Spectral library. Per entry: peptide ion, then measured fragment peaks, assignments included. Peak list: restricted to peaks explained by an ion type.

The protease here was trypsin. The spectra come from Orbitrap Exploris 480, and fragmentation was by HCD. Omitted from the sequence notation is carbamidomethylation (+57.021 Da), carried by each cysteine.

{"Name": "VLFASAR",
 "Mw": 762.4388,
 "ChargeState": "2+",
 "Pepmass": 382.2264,
 "ms2": [[120.081,28,"F immonium"],[158.092,7,"y1-NH3"],[175.119,29,"y1"],[185.165,68,"a2"],[191.117,5,"internal FA-CO"],[213.160,20,"b2"],[219.113,4,"internal FA"],[229.129,3,"y2-NH3"],[233.165,5,"internal LF-CO"],[261.159,2,"internal LF"],[276.152,3,"y5²⁺"],[316.161,5,"y3-NH3"],[333.188,10,"y3"],[387.199,3,"y4-NH3"],[404.225,29,"y4"],[518.292,2,"b5"],[533.282,2,"y5-H2O"],[534.272,5,"y5-NH3"],[551.294,100,"y5"],[664.378,19,"y6"]]}
Assignment confidence: very high

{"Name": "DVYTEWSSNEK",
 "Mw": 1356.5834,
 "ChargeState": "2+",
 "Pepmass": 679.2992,
 "ms2": [[129.102,16,"y1-H2O"],[130.086,9,"y1-NH3"],[136.076,100,"Y immonium"],[147.113,15,"y1"],[159.092,8,"W immonium"],[187.108,82,"a2"],[215.103,25,"b2"],[258.145,20,"y2-H2O"],[378.166,5,"b3"],[390.200,8,"y3"],[477.231,15,"y4"],[564.259,27,"y5"],[750.342,33,"y6"],[861.372,5,"y7-H2O"],[879.383,22,"y7"],[980.431,30,"y8"],[1143.497,20,"y9"]]}
Assignment confidence: very high